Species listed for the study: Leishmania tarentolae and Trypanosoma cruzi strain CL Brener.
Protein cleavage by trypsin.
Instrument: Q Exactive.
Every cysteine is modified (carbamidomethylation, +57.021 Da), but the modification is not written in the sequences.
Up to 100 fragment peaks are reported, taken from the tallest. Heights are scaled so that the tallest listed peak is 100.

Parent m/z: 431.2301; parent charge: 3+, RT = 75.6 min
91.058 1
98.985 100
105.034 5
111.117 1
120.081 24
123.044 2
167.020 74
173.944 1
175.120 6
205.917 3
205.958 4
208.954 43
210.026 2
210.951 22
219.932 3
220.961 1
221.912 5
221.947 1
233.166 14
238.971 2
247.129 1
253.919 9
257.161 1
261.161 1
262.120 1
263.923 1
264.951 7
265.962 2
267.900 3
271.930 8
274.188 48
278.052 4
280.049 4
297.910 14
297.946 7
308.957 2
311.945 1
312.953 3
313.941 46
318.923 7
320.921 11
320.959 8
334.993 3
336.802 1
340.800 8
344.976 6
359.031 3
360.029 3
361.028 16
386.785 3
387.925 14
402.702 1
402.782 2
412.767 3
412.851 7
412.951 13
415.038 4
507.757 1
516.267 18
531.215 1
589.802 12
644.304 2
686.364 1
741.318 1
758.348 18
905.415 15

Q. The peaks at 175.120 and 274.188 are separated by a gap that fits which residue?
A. Peak-to-peak difference 99.068; matches valine (V), residue mass 99.068.

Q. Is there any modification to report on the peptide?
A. Modifications to report: none.

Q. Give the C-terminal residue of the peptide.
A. Arginine, R.

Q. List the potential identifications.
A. LFNLSRGDDVR [99%]

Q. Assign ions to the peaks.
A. 175.120 y1; 274.188 y2; 402.702 y7^2; 516.267 y9^2; 589.802 y10^2; 261.161 b2; 257.161 y2-NH3; 507.757 y9-NH3^2; 233.166 a2; 120.081 Imm-F